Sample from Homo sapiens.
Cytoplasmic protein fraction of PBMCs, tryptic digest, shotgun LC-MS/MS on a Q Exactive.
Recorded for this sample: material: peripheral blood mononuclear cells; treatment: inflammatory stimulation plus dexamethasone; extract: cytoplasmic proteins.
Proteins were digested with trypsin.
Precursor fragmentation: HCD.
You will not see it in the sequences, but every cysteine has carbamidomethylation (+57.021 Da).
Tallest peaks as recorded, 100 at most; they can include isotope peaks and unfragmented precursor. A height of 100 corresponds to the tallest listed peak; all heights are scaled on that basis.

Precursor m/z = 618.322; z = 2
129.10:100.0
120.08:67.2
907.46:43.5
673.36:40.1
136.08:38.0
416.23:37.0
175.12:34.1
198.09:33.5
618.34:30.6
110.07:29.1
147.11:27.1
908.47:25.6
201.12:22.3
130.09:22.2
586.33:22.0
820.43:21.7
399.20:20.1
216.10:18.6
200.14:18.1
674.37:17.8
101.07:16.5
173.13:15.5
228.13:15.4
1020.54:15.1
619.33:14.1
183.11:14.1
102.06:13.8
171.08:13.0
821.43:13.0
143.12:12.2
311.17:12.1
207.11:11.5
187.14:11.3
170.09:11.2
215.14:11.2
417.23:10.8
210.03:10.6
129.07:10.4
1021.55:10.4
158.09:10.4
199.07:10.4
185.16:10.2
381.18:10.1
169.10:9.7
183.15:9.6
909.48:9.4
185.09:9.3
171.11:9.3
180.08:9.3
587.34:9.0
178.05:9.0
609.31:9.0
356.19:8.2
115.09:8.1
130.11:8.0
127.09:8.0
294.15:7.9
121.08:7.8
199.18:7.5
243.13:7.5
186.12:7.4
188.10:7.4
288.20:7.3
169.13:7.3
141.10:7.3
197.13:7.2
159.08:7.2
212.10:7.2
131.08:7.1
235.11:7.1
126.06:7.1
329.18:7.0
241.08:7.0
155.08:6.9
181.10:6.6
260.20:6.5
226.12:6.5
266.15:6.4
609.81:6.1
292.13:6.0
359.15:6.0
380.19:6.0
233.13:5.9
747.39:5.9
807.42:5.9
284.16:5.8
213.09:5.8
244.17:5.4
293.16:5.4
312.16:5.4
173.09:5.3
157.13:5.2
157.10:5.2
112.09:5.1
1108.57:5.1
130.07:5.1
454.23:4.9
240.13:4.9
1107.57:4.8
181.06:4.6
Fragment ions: y1 +R = 175.12 | y4 +PSG = 416.23 | y6 +GL = 586.33 | y7 +S = 673.36 | y9 +SF = 907.46 | y11 +SI = 1107.57 | b2 +QS = 216.10 | b3 +I = 329.18 | b8 = 820.43 | y1-NH3 = 158.09 | y4-NH3 = 399.20 | b2-H2O = 198.09 | b2-NH3 = 199.07 | b3-H2O = 311.17 | b3-NH3 = 312.16 | a1 = 101.07 | a2 = 188.10 | precursor-H2O(2+) = 609.31 | internal FSG = 292.13 | R-NH3 immonium = 112.09 | F immonium = 120.08 | F immonium iso1 = 121.08 | y4 iso1 = 417.23 | y6 iso1 = 587.34 | precursor-H2O(2+) iso1 = 609.81 | y7 iso1 = 674.37 | b8 iso1 = 821.43 | y9 iso1 = 908.47 | y11 iso1 = 1108.57
Call: QSISFSGLPSGR (very high, 99%)
PTMs: none | Formula: C53H86N16O18 | Theoretical neutral mass: 1234.6306 Da | Source protein: mRNA decay activator protein ZFP36 (ZFP36, P26651) | Residues: 183-194 | Order taken from the database: S4-F5, G7-L8, P9-G11